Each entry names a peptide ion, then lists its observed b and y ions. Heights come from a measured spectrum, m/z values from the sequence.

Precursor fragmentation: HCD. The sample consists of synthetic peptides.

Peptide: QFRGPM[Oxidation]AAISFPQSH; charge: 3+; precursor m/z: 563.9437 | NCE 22
156.077 : 50 = y1
234.614 : 67 = y4^2
243.109 : 74 = y2
276.134 : 18 = b2
308.148 : 52 = y5^2
351.664 : 23 = y6^2
367.176 : 82 = b6^2
402.695 : 284 = b7^2
408.206 : 96 = y7^2
432.235 : 9 = b3
438.213 : 834 = b8^2
443.725 : 7 = y8^2
468.220 : 777 = y4
494.755 : 294 = b9^2
538.271 : 174 = b10^2
611.805 : 22 = b11^2
615.289 : 317 = y5
702.321 : 999 = y6
707.848 : 64 = y13^2
733.345 : 26 = b6
781.383 : 29 = y14^2
804.382 : 62 = b7
815.405 : 480 = y7
875.419 : 274 = b8
886.442 : 73 = y8
957.479 : 61 = y9
988.503 : 52 = b9
1075.535 : 11 = b10
1222.604 : 13 = b11

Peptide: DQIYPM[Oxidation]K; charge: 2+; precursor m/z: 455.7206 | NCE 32
147.113 : 44 = y1
244.093 : 596 = b2
277.636 : 8 = y4^2
294.148 : 158 = y2
357.177 : 49 = b3
391.201 : 999 = y3
554.264 : 307 = y4
617.293 : 2 = b5
667.348 : 105 = y5

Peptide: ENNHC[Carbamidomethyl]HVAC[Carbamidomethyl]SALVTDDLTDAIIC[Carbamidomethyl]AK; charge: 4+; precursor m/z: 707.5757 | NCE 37
147.113 : 128 = y1
218.150 : 200 = y2
244.093 : 38 = b2
378.181 : 894 = y3
396.646 : 117 = b6^2
446.180 : 86 = b7^2
481.698 : 188 = b8^2
491.265 : 760 = y4
495.195 : 46 = b4
561.714 : 214 = b9^2
570.244 : 80 = b15^3
604.349 : 377 = y5
605.230 : 336 = b10^2
640.748 : 999 = b11^2
655.225 : 60 = b5
675.386 : 399 = y6
697.290 : 690 = b12^2
746.825 : 177 = b13^2
790.413 : 522 = y7
792.284 : 208 = b6
797.348 : 35 = b14^2
854.862 : 45 = b15^2
912.375 : 110 = b16^2
962.390 : 178 = b8
1004.544 : 54 = y9
1119.571 : 54 = y10
1280.490 : 114 = b11
1393.574 : 116 = b12

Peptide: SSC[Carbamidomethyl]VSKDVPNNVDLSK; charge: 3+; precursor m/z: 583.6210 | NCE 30
147.113 : 165 = y1
175.071 : 291 = b2
234.145 : 191 = y2
325.152 : 16 = b6^2
335.102 : 148 = b3
347.229 : 211 = y3
382.666 : 68 = b7^2
434.170 : 61 = b4
443.735 : 863 = y8^2
462.256 : 307 = y4
480.726 : 9 = b9^2
493.269 : 10 = y9^2
521.202 : 18 = b5
561.324 : 170 = y5
594.769 : 13 = b11^2
614.830 : 109 = y11^2
658.346 : 498 = y12^2
675.367 : 282 = y6
707.880 : 383 = y13^2
758.359 : 27 = b14^2
764.324 : 465 = b7
787.896 : 523 = y14^2
789.410 : 370 = y7
831.412 : 38 = y15^2
863.393 : 442 = b8
886.463 : 999 = y8
985.531 : 67 = y9
1100.558 : 123 = y10
1315.685 : 15 = y12

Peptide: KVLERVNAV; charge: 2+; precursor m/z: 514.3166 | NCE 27
118.086 : 32 = y1
189.123 : 56 = y2
228.171 : 180 = b2
303.166 : 25 = y3
341.255 : 48 = b3
363.237 : 5 = b6^2
400.735 : 7 = y7^2
402.235 : 10 = y4
420.259 : 115 = b7^2
450.269 : 6 = y8^2
455.777 : 347 = b8^2
470.297 : 22 = b4
558.336 : 72 = y5
626.398 : 19 = b5
687.378 : 156 = y6
725.467 : 34 = b6
800.462 : 999 = y7
839.510 : 26 = b7
899.531 : 542 = y8
910.547 : 28 = b8